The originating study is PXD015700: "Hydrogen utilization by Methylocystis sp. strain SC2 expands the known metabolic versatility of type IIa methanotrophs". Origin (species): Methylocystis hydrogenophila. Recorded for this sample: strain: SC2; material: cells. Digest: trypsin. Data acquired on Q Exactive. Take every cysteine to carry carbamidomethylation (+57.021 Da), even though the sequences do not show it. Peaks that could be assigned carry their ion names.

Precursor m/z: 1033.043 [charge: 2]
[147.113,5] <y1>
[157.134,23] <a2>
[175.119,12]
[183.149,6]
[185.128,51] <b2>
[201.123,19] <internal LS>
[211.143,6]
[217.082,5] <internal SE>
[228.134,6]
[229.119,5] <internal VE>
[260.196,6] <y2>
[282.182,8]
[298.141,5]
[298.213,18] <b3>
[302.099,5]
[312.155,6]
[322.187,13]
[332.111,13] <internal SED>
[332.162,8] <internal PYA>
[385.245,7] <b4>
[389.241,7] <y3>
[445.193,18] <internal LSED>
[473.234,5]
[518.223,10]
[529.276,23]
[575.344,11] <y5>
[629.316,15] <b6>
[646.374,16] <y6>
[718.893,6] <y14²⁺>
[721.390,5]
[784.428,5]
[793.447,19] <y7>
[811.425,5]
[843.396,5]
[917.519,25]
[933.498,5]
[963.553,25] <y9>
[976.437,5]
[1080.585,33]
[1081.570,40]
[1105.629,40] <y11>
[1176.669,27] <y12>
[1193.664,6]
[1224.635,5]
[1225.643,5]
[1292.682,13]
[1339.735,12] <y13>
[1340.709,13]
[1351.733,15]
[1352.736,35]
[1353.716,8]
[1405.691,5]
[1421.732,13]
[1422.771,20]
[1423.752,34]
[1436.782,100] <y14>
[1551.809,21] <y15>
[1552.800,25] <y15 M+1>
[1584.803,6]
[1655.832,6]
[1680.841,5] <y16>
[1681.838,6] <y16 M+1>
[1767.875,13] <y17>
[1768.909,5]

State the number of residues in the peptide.
A total of 20 residues.

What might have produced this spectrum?
ALLSEDPYAAAGLFASVELK
Estimated confidence: almost certain, 99%